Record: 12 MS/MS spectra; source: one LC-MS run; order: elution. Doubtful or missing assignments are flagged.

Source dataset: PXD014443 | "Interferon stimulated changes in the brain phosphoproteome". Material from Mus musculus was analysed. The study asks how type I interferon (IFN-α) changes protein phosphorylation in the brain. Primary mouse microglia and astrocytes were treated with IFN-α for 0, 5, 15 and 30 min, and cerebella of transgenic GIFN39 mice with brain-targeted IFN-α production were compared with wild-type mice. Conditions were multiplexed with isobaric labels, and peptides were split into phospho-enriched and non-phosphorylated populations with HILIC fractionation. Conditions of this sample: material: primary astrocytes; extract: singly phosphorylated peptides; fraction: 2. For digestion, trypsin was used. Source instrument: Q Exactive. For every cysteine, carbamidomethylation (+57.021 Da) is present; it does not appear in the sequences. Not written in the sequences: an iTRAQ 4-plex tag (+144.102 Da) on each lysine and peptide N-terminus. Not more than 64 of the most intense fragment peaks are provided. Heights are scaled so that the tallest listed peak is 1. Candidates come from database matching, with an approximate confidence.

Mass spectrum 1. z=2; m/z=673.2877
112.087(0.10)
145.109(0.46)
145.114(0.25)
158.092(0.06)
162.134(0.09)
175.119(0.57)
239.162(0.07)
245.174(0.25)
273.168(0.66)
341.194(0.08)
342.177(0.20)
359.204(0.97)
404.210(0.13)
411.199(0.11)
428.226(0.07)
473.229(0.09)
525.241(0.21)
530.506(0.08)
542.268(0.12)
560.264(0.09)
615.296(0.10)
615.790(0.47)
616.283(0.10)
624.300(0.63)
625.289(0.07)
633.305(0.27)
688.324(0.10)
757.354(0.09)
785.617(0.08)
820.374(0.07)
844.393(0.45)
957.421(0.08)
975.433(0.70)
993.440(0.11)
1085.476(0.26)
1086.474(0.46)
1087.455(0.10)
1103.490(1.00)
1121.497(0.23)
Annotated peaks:
175.119 → y_1 +R
359.204 → y_3 +PS
273.168 → b_1 +Q
404.210 → b_2 +M
820.374 → b_6
158.092 → y_1-NH3
341.194 → y_3-H2O
342.177 → y_3-NH3
428.226 → y_4-H3PO4
542.268 → y_5-H3PO4
757.354 → y_7-H3PO4
844.393 → y_8-H3PO4
975.433 → y_9-H3PO4
473.229 → b_3-H2O
560.264 → b_4-H2O
688.324 → b_5-H2O
245.174 → a_1
624.300 → prec-H3PO4(2+)
112.087 → immonium R-NH3
145.109 → intact tag
Best candidate: QMSSQNS[+79.9663]PSR
Match confidence: 99%

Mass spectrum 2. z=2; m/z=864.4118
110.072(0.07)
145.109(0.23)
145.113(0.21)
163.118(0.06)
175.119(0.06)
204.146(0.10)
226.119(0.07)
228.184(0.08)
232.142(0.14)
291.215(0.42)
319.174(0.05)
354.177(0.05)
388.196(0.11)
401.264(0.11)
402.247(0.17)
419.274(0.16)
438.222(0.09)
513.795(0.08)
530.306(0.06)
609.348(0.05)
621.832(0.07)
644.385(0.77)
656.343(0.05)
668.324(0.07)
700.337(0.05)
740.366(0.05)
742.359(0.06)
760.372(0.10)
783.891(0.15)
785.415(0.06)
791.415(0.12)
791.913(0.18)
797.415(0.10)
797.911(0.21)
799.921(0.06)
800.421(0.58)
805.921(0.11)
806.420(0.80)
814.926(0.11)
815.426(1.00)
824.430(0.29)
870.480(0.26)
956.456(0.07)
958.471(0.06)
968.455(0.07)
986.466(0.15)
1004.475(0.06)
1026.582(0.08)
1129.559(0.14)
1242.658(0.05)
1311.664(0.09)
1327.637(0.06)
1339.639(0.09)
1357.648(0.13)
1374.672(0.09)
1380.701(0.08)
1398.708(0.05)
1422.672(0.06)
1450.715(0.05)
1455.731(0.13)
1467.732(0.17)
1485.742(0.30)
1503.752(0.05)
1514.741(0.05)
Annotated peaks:
291.215 → y_1 +K
419.274 → y_2 +Q
644.385 → y_4 +PQ
870.480 → y_6 +PE
1026.582 → y_7 +R
513.795 → y_7(2+)
1242.658 → y_9 +SE
621.832 → y_9(2+)
232.142 → b_1 +S
319.174 → b_2 +S
401.264 → y_2-H2O
402.247 → y_2-NH3
530.306 → y_3-NH3
656.343 → y_10-H3PO4(2+)
1398.708 → y_11-H3PO4
388.196 → b_3-H3PO4
760.372 → b_6-H3PO4
986.466 → b_8-H3PO4
1339.639 → b_11-H3PO4
204.146 → a_1
815.426 → prec-H3PO4(2+)
226.119 → internal-PQ
354.177 → internal-PQQ
145.109 → intact tag
Best candidate: SSS[+79.9663]SERPEPQQK
Match confidence: 98%

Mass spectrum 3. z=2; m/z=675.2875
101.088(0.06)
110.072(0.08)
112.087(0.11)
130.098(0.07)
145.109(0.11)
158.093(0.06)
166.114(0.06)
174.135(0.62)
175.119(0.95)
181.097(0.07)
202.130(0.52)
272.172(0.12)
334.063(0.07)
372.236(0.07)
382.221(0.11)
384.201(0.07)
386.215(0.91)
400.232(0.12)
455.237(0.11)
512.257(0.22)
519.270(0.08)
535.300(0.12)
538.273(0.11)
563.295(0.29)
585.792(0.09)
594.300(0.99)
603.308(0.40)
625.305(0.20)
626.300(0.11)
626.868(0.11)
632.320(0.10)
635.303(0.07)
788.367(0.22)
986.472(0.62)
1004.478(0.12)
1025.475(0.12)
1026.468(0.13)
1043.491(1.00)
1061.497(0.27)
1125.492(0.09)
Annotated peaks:
175.119 → y_1 +R
386.215 → y_3 +PN
202.130 → b_1 +G
400.232 → b_3 +PT
563.295 → b_4 +Y
158.093 → y_1-NH3
455.237 → y_4-H3PO4
382.221 → b_3-H2O
632.320 → b_5-H2O
174.135 → a_1
372.236 → a_3
535.300 → a_4
626.300 → prec-H3PO4(2+)
112.087 → immonium R-NH3
145.109 → intact tag
Best candidate: GPTYSM[+15.9949]S[+79.9663]PNR
Match confidence: 90%
Lower-ranked matches: GPTYS[+79.9663]M[+15.9949]SPNR 5%

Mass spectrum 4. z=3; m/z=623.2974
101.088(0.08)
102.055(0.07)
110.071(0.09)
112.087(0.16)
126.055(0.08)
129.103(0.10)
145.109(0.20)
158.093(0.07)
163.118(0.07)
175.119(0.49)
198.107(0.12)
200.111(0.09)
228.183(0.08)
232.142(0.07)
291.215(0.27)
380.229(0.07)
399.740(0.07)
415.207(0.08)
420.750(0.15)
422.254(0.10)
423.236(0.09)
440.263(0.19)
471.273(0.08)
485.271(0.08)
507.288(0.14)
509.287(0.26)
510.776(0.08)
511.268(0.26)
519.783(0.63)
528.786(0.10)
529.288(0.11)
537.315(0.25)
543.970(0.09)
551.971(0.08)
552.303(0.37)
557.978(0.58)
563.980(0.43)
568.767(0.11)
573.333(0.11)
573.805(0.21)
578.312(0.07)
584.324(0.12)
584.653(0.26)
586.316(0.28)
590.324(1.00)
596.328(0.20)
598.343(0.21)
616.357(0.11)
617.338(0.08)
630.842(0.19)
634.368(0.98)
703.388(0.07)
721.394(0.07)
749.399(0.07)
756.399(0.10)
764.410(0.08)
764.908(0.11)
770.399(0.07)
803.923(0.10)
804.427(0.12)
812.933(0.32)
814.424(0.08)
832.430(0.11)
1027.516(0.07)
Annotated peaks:
175.119 → y_1 +R
440.263 → y_4 +PPA
537.315 → y_5 +P
634.368 → y_6 +P
232.142 → b_1 +S
158.093 → y_1-NH3
422.254 → y_4-H2O
423.236 → y_4-NH3
617.338 → y_6-NH3
703.388 → y_7-H3PO4
832.430 → y_8-H3PO4
415.207 → b_3-H3PO4
420.750 → b_6-H3PO4(2+)
485.271 → b_7-H3PO4(2+)
568.767 → b_8-H3PO4(2+)
102.055 → immonium E
112.087 → immonium R-NH3
145.109 → intact tag
Best candidate: SNS[+79.9663]LRRES[+79.9663]PPPPAR
Match confidence: 80%
Lower-ranked matches: S[+79.9663]NSLRRES[+79.9663]PPPPAR 15%

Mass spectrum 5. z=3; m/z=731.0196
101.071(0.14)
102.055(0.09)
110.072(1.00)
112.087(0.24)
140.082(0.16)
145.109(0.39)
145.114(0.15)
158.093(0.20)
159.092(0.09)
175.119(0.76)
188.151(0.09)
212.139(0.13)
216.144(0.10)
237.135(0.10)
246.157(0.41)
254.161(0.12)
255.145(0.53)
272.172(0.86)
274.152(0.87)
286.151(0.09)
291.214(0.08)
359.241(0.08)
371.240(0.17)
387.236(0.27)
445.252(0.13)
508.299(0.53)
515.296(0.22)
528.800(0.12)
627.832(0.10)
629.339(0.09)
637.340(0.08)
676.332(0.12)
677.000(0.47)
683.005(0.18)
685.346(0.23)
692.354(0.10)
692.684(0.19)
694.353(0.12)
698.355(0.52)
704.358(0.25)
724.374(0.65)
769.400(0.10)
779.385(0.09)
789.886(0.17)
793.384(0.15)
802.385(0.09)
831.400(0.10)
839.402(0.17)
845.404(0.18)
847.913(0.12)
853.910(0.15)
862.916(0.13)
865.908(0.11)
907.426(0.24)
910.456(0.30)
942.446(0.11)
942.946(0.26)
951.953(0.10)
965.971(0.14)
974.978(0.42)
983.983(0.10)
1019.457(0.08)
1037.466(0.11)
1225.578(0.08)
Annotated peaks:
175.119 → y_1 +R
272.172 → y_2 +P
371.240 → y_3 +V
508.299 → y_4 +H
637.340 → y_5 +E
724.374 → y_6 +S
839.402 → y_7 +D
274.152 → b_1 +E
387.236 → b_2 +I
515.296 → b_3 +Q
629.339 → b_4 +N
528.800 → b_8(2+)
158.093 → y_1-NH3
254.161 → y_2-H2O
255.145 → y_2-NH3
1037.466 → y_9-H3PO4
704.358 → y_12-H3PO4(2+)
789.886 → y_14-H3PO4(2+)
853.910 → y_15-H3PO4(2+)
910.456 → y_16-H3PO4(2+)
769.400 → b_6-H2O
627.832 → b_10-H3PO4(2+)
685.346 → b_11-H3PO4(2+)
793.384 → b_13-H3PO4(2+)
246.157 → a_1
359.241 → a_2
698.355 → prec-H3PO4(3+)
237.135 → internal-HV
286.151 → internal-RE
101.071 → immonium Q
102.055 → immonium E
110.072 → immonium H
112.087 → immonium R-NH3
145.109 → intact tag
Best candidate: EIQNGTLRES[+79.9663]DSEHVPR
Match confidence: 85%

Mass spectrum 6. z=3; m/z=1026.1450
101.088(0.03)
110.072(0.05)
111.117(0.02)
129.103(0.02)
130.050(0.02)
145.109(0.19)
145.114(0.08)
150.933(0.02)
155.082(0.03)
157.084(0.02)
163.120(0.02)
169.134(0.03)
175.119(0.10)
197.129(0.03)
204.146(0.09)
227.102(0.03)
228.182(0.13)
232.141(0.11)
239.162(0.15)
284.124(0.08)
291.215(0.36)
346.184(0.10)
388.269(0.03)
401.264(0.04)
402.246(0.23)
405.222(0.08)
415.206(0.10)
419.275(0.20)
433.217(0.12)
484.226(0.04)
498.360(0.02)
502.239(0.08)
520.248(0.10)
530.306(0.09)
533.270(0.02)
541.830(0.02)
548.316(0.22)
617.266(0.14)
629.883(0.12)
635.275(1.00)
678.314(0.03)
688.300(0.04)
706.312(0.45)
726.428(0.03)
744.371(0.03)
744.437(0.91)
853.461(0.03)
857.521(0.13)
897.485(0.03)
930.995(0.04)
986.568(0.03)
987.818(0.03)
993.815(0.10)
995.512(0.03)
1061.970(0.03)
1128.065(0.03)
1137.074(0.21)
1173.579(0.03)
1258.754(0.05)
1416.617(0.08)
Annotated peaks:
291.215 → y_1 +K
419.275 → y_2 +Q
548.316 → y_3 +E
744.437 → y_5 +PV
857.521 → y_6 +I
986.568 → y_7 +E
1258.754 → y_8 +K
629.883 → y_8(2+)
232.141 → b_1 +S
346.184 → b_2 +N
433.217 → b_3 +S
520.248 → b_4 +S
635.275 → b_5 +D
706.312 → b_6 +A
401.264 → y_2-H2O
402.246 → y_2-NH3
530.306 → y_3-H2O
726.428 → y_5-H2O
930.995 → y_14-H3PO4(2+)
995.512 → y_15-H3PO4(2+)
1137.074 → y_18-H3PO4(2+)
415.206 → b_3-H2O
502.239 → b_4-H2O
617.266 → b_5-H2O
688.300 → b_6-H2O
204.146 → a_1
405.222 → a_3
678.314 → a_6
155.082 → internal-PG
169.134 → internal-PV-CO
197.129 → internal-PV
284.124 → internal-DAP
145.109 → intact tag
Best candidate: SNSSDAPGEESS[+79.9663]SETEKEIPVEQK
Match confidence: 30%
Lower-ranked matches: SNSSDAPGEES[+79.9663]SSETEKEIPVEQK 30%; SNSSDAPGEESSS[+79.9663]ETEKEIPVEQK 25%; SNSSDAPGEESSSET[+79.9663]EKEIPVEQK 10%

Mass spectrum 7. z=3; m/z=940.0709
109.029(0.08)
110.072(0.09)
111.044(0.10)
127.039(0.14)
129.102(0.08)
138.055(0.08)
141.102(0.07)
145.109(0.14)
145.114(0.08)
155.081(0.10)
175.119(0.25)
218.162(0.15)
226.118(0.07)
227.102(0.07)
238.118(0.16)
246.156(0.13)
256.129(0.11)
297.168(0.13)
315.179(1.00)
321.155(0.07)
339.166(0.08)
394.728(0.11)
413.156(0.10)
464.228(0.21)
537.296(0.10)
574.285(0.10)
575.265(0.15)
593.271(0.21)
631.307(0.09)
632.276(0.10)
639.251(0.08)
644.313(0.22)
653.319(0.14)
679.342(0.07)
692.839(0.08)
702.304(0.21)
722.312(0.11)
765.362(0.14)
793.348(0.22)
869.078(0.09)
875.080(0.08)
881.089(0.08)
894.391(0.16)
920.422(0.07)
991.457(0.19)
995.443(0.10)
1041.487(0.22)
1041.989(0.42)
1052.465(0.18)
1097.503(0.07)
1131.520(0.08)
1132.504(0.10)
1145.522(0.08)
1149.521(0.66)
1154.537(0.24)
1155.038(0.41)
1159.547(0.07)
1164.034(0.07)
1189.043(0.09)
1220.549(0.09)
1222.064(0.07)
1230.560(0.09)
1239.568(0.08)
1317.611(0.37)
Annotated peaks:
175.119 → y_1 +R
464.228 → y_4 +AMS
593.271 → y_5 +E
722.312 → y_6 +E
793.348 → y_7 +A
894.391 → y_8 +T
995.443 → y_9 +T
1052.465 → y_10 +G
1220.549 → y_12 +AP
1317.611 → y_13 +P
246.156 → b_1 +T
413.156 → b_2 +S[+79.9663]
639.251 → b_4 +PE
632.276 → b_9(2+)
1131.520 → y_11-H2O
1132.504 → y_11-NH3
1041.487 → y_20-H3PO4(2+)
1154.537 → y_22-H3PO4(2+)
315.179 → b_2-H3PO4
702.304 → b_11-H3PO4(2+)
218.162 → a_1
155.081 → internal-PG
226.118 → internal-PQ
227.102 → internal-PE
238.118 → internal-PGT-H2O
256.129 → internal-PGT
145.109 → intact tag
1041.989 → y_20-H3PO4(2+)+i
1155.038 → y_22-H3PO4(2+)+i
Best candidate: TS[+79.9663]PEPQRENAS[+79.9663]PAPGTTAEEAMSR
Match confidence: 98%

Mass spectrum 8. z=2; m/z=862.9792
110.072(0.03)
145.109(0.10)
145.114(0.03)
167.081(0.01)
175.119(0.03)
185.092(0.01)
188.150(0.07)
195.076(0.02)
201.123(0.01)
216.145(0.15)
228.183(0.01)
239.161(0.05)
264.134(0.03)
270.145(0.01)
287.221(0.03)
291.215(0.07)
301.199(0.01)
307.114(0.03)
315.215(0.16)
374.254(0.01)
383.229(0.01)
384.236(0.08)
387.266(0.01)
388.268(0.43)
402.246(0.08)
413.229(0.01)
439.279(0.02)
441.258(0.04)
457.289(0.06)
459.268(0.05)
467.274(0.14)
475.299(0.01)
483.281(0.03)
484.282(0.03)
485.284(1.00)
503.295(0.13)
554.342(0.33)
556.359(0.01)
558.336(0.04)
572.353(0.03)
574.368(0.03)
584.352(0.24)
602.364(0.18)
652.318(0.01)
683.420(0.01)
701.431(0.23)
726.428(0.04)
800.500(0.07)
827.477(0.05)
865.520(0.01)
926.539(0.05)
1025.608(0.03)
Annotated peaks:
291.215 → y_1 +K
388.268 → y_2 +P
652.318 → y_4 +PS[+79.9663]
216.145 → b_1 +A
315.215 → b_2 +V
402.246 → b_3 +S
503.295 → b_4 +T
602.364 → b_5 +V
701.431 → b_6 +V
800.500 → b_7 +V
457.289 → y_3-H3PO4
554.342 → y_4-H3PO4
726.428 → y_6-H3PO4
827.477 → y_7-H3PO4
926.539 → y_8-H3PO4
1025.608 → y_9-H3PO4
384.236 → b_3-H2O
485.284 → b_4-H2O
584.352 → b_5-H2O
683.420 → b_6-H2O
188.150 → a_1
287.221 → a_2
374.254 → a_3
475.299 → a_4
574.368 → a_5
201.123 → internal-TV
270.145 → internal-TAP
145.109 → intact tag
Best candidate: AVSTVVVTTAPS[+79.9663]PK
Match confidence: 85%
Lower-ranked matches: AVSTVVVTT[+79.9663]APSPK 10%

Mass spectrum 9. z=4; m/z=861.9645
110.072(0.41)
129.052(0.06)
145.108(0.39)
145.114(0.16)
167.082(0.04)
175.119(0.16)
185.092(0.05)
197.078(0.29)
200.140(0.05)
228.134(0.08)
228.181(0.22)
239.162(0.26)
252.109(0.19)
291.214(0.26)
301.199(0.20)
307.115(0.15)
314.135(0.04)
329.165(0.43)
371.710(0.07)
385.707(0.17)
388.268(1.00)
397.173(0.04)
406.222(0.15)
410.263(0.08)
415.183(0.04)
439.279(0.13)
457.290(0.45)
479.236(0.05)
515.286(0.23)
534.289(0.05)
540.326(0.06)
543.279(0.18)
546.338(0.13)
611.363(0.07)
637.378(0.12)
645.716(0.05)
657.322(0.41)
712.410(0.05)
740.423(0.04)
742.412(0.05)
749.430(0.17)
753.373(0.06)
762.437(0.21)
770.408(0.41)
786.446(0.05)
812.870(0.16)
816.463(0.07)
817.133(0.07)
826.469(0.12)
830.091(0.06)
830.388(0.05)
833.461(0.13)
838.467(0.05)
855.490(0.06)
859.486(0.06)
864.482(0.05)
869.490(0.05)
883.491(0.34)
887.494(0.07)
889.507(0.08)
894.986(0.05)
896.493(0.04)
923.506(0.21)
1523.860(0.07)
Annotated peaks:
291.214 → y_1 +K
388.268 → y_2 +P
753.373 → y_5 +PTS[+79.9663]
406.222 → b_2 +FN
543.279 → b_3 +H
657.322 → b_4 +N
329.165 → b_4(2+)
770.408 → b_5 +L
385.707 → b_5(2+)
883.491 → b_6 +L
534.289 → b_8(2+) +PS
864.482 → b_19(3+)
457.290 → y_3-H3PO4
894.986 → b_13-NH3(2+)
515.286 → a_3
742.412 → a_5
855.490 → a_6
167.082 → internal-PS-H2O
185.092 → internal-PS
200.140 → internal-NL-CO
228.134 → internal-NL
252.109 → internal-NH
314.135 → internal-PSE
410.263 → internal-HK
415.183 → internal-PSET
479.236 → internal-NHNL
786.446 → internal-PELSSK
110.072 → immonium H
145.108 → intact tag
Best candidate: FNHNLLPSETVHKPELSSKTPTS[+79.9663]PK
Match confidence: 85%

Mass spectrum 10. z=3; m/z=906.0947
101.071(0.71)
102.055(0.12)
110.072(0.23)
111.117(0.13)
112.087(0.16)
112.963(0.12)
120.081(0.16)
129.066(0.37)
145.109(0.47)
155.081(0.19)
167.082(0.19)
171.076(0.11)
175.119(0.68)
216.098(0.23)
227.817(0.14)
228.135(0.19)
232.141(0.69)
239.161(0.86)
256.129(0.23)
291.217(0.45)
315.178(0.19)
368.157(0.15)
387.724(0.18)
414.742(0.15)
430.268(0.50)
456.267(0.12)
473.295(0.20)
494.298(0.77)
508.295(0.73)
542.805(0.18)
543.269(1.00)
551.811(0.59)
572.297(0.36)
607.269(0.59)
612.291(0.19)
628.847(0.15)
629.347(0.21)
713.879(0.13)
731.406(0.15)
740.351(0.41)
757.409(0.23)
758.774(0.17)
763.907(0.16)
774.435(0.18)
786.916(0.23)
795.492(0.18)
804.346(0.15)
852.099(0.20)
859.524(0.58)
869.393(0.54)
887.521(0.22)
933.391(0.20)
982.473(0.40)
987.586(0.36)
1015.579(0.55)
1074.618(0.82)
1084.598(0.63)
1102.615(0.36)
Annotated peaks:
175.119 → y_1 +R
232.141 → y_2 +G
607.269 → y_5 +PMM[+15.9949]
473.295 → b_3 +TAR
774.435 → b_6 +PFG
387.724 → b_6(2+)
887.521 → b_7 +I
1015.579 → b_8 +Q
508.295 → b_8(2+)
1102.615 → b_9 +S
551.811 → b_9(2+)
628.847 → b_11(2+) +PG
786.916 → b_14(2+) +TSQ
315.178 → y_3-CH4SO
543.269 → y_5-CH4SO
804.346 → y_7-H3PO4
933.391 → y_8-H3PO4
456.267 → b_3-NH3
757.409 → b_6-NH3
1084.598 → b_9-H2O
542.805 → b_9-H2O(2+)
713.879 → b_13-H2O(2+)
859.524 → a_7
987.586 → a_8
1074.618 → a_9
256.129 → internal-PGT
101.071 → immonium Q
102.055 → immonium E
112.087 → immonium R-NH3
120.081 → immonium F
145.109 → intact tag
629.347 → b_11(2+)+i
Best candidate: TARPFGIQSPGTSQIEQS[+79.9663]PMM[+15.9949]GR
Match confidence: 55%
Lower-ranked matches: TARPFGIQSPGTSQIEQS[+79.9663]PM[+15.9949]MGR 45%

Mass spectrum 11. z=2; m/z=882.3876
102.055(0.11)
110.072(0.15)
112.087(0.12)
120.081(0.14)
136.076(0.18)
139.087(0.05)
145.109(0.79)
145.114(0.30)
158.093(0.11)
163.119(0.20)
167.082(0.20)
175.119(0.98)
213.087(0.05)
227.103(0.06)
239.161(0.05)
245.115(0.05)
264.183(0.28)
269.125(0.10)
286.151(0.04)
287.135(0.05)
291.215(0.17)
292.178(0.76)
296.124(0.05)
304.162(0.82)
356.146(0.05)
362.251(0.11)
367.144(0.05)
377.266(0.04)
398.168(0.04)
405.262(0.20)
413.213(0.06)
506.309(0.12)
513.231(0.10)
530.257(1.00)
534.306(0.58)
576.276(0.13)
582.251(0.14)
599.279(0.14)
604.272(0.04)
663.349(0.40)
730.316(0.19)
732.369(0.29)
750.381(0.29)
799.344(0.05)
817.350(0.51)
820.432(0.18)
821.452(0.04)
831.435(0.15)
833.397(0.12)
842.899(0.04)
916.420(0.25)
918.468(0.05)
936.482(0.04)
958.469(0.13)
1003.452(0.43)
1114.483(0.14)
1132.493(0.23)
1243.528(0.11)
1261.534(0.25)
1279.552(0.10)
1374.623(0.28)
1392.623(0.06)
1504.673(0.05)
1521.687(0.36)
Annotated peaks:
175.119 → y_1 +R
304.162 → y_2 +E
530.257 → y_4 +PE
292.178 → b_1 +F
405.262 → b_2 +L
534.306 → b_3 +E
663.349 → b_4 +E
750.381 → b_5 +S
936.482 → b_7 +VS
158.093 → y_1-NH3
286.151 → y_2-H2O
287.135 → y_2-NH3
513.231 → y_4-NH3
599.279 → y_5-H3PO4
730.316 → y_6-H3PO4
817.350 → y_7-H3PO4
916.420 → y_8-H3PO4
1003.452 → y_9-H3PO4
1132.493 → y_10-H3PO4
1261.534 → y_11-H3PO4
1374.623 → y_12-H3PO4
732.369 → b_5-H2O
831.435 → b_6-H2O
918.468 → b_7-H2O
264.183 → a_1
377.266 → a_2
506.309 → a_3
833.397 → prec-H3PO4(2+)
227.103 → internal-PE
356.146 → internal-PEE
102.055 → immonium E
112.087 → immonium R-NH3
120.081 → immonium F
145.109 → intact tag
Best candidate: FLEESVSMS[+79.9663]PEER
Match confidence: 99%

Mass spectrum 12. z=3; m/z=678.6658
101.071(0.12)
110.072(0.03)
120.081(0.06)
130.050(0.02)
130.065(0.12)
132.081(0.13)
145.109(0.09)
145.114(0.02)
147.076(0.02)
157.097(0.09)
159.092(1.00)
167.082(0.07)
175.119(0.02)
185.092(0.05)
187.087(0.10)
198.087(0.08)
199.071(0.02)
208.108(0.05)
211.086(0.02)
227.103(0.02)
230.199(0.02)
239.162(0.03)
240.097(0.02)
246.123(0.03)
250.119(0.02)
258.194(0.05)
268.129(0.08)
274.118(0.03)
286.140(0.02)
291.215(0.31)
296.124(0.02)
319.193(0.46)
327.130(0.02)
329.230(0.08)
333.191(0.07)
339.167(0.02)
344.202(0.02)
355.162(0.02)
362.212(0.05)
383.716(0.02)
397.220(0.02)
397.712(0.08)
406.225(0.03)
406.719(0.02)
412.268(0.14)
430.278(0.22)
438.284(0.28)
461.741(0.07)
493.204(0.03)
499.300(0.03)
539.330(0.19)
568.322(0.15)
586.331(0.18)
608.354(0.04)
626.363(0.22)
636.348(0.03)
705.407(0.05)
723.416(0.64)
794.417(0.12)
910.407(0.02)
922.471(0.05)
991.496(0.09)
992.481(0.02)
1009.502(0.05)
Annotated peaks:
291.215 → y_1 +K
438.284 → y_2 +F
539.330 → y_3 +T
626.363 → y_4 +S
723.416 → y_5 +P
362.212 → y_5(2+)
258.194 → b_1 +L
329.230 → b_2 +A
430.278 → b_3 +T
910.407 → b_7
608.354 → y_4-H2O
705.407 → y_5-H2O
412.268 → b_3-H2O
499.300 → b_4-H2O
586.331 → b_5-H3PO4
230.199 → a_1
157.097 → internal-PS-CO
167.082 → internal-PS-H2O
185.092 → internal-PS
227.103 → internal-PE
246.123 → internal-SW-CO
268.129 → internal-PST-H2O
274.118 → internal-SW
286.140 → internal-PST
355.162 → internal-PEQ
101.071 → immonium Q
120.081 → immonium F
159.092 → immonium W
145.109 → intact tag
Best candidate: LATSS[+79.9663]PEQSWPSTFK
Match confidence: 80%
Lower-ranked matches: LATS[+79.9663]SPEQSWPSTFK 15%